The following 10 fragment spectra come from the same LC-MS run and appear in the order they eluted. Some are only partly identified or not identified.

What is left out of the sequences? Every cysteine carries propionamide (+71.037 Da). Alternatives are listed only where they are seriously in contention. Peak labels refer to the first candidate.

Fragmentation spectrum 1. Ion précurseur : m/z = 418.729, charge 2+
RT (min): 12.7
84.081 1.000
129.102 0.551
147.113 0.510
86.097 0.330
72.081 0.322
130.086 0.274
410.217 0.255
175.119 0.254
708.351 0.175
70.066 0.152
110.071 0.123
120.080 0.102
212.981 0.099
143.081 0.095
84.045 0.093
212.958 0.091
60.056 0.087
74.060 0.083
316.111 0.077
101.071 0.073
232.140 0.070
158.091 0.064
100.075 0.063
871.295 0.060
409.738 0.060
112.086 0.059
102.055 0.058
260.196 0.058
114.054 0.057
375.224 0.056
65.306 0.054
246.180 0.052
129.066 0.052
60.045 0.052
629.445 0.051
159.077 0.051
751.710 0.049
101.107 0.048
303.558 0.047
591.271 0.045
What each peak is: no assignments
ID: unknown
Measured neutral mass: 835.443 Da

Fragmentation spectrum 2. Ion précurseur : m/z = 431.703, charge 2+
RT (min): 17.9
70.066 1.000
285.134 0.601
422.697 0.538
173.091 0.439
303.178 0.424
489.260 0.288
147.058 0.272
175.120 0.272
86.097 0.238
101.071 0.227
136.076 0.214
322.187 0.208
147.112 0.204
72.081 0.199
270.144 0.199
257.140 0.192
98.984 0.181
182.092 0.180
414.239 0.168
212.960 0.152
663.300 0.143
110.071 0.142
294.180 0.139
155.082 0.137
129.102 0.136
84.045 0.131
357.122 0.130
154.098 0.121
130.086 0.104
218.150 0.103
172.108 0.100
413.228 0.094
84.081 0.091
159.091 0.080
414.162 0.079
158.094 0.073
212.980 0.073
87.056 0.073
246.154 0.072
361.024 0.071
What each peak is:
y1 175.120
y2 246.154
y3 303.178
y4 489.260
y5 663.300
y1-17 158.094
b2-18 182.092
b3-17 357.122
a1 101.071
a2 172.108
parent-18^2+ 422.697
imm(Q-17) 84.045
imm(W) 159.091
ID: QACWGAR
How sure: probable
Taxon: Bos taurus
Measured neutral mass: 861.391 Da

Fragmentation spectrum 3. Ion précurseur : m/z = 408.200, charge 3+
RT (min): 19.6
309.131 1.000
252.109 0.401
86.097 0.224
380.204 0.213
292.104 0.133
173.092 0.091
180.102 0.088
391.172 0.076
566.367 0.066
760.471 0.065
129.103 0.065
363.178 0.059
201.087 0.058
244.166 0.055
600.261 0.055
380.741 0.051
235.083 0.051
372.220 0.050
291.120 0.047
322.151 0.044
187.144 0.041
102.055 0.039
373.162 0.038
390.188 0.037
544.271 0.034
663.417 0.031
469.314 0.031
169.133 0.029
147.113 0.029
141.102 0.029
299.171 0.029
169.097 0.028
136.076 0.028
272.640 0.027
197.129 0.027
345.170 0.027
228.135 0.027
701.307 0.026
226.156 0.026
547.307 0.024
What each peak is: no assignments
ID: not identified
Measured neutral mass: 1221.578 Da

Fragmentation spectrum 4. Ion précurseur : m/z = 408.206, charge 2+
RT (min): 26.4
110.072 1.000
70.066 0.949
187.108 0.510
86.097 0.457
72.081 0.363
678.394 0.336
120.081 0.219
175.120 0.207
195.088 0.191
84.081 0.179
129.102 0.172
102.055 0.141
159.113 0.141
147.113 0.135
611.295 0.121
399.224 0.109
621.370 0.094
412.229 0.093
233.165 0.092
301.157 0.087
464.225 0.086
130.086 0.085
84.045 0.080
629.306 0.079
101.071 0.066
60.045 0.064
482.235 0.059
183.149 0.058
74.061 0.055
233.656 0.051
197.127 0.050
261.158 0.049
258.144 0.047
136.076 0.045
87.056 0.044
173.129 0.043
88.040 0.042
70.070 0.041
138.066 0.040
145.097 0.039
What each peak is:
y1 175.120
y4 482.235
y5 629.306
b2 187.108
y4-18 464.225
y5-18 611.295
a1 60.045
a2 159.113
imm(V) 72.081
imm(F) 120.081
imm(Y) 136.076
ID: SVFSGYR
How sure: possible
Measured neutral mass: 814.397 Da

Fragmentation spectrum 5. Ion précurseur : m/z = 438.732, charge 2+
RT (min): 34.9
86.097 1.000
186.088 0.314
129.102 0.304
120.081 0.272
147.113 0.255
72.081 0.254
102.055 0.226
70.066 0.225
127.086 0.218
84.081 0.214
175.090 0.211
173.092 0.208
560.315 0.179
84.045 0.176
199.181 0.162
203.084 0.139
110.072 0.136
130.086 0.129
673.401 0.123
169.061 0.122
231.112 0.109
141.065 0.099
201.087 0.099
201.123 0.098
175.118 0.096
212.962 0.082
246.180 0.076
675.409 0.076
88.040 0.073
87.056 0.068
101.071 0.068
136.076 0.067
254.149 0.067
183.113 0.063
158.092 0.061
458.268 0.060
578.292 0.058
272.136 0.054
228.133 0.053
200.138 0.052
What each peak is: no assignments
ID: unknown
Measured neutral mass: 875.449 Da

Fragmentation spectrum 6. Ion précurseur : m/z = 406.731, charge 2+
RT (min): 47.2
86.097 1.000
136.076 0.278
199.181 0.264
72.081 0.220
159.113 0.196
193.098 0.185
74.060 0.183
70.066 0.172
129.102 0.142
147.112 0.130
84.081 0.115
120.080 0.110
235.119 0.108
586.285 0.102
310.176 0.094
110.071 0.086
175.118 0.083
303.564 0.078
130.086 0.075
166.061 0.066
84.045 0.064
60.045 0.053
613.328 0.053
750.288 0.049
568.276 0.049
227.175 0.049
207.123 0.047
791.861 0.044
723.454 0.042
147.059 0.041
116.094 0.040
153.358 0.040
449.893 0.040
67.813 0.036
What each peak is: no assignments
ID: none found
Measured neutral mass: 811.447 Da

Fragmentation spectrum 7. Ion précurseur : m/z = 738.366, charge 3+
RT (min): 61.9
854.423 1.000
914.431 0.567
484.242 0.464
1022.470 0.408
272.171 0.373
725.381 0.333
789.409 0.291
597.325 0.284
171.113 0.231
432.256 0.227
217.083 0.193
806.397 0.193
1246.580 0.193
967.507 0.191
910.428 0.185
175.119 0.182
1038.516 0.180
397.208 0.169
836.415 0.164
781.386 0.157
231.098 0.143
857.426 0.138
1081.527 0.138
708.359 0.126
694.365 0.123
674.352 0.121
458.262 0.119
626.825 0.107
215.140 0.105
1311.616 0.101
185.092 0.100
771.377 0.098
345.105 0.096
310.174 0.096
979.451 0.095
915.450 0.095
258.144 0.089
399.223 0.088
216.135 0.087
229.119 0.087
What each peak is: no assignments
ID: unknown
Measured neutral mass: 2212.076 Da
Several fragments fit a peptide of similar m/z: SKELTTEIDNNIEQISSYK [z=3] - b2 216.135, y2 310.174, y3 397.208, b4 458.262, y4 484.242, y5 597.325, y6 725.381, y7 854.423, y8 967.507

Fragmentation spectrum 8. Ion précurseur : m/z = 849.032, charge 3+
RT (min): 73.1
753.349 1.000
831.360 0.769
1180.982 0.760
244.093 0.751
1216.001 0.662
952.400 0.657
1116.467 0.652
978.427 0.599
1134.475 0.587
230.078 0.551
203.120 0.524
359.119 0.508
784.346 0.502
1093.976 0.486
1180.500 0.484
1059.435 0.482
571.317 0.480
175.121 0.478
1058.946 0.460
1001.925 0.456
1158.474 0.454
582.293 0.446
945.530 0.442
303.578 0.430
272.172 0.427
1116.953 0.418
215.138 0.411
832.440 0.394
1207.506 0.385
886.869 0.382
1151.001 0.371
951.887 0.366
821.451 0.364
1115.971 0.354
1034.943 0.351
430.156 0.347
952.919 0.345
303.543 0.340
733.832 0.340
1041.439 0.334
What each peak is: no assignments
ID: unidentified
Measured neutral mass: 2544.074 Da

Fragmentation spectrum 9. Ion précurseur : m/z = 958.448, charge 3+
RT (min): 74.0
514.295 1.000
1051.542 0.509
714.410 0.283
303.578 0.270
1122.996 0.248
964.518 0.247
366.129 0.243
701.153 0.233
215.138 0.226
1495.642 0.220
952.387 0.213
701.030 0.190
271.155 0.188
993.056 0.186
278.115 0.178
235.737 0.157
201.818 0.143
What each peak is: no assignments
ID: unidentified
Measured neutral mass: 2872.322 Da

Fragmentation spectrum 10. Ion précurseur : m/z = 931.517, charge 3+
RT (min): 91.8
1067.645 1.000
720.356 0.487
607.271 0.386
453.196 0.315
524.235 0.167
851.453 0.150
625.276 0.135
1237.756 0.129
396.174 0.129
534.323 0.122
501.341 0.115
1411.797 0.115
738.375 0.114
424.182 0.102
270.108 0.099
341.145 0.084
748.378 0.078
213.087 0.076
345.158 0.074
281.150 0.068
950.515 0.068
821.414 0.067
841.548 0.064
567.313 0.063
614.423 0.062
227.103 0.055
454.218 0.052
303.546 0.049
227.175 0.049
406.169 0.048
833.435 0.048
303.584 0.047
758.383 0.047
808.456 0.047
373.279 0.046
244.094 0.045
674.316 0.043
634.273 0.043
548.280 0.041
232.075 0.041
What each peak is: no assignments
ID: none found
Measured neutral mass: 2791.529 Da

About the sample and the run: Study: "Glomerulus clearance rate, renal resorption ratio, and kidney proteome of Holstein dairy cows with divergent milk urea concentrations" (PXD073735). Sample species: Bos taurus. Experimental condition: strain: German Holstein; material: kidney cortex and medulla; medium: total mixed ration, 15% crude protein. Proteolytic enzyme: trypsin. Data were collected on Q Exactive HF.